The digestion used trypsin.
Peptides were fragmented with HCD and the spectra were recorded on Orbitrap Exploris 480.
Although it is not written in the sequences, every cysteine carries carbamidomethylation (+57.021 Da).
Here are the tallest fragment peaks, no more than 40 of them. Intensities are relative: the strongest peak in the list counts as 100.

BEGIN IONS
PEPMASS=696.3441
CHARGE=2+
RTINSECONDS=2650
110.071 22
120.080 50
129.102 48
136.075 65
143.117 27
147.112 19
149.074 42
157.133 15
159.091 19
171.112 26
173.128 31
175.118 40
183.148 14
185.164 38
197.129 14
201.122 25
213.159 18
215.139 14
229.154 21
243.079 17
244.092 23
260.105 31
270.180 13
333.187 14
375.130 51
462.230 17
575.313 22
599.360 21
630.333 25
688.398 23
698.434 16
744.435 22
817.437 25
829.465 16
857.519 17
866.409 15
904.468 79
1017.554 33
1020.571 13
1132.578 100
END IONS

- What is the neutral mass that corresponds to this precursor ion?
  1390.674 Da, obtained as 2 × (m/z − 1.00728).

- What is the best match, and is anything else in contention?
  MQDLSELIESAR (confident)

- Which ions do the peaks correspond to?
  1132.578 (y(10)); 904.468 (y(8)); 375.130 (b(3)); 175.118 (y(1)); 1017.554 (y(9)); 260.105 (b(2)); 817.437 (y(7)); 688.398 (y(6)); 575.313 (y(5)); 462.230 (y(4)); 243.079 (b(2)-NH3); 333.187 (y(3))

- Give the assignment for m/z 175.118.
  m/z 175.118 is y(1): the last residue (R), charge 1+.

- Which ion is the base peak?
  m/z 1132.578 is assigned as y(10), that is, the last 10 residues (DLSELIESAR), charge 1+.

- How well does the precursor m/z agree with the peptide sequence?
  Against the calculated m/z of 696.3454, the error is -1.9 ppm.

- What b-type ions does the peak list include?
  b2 and b3.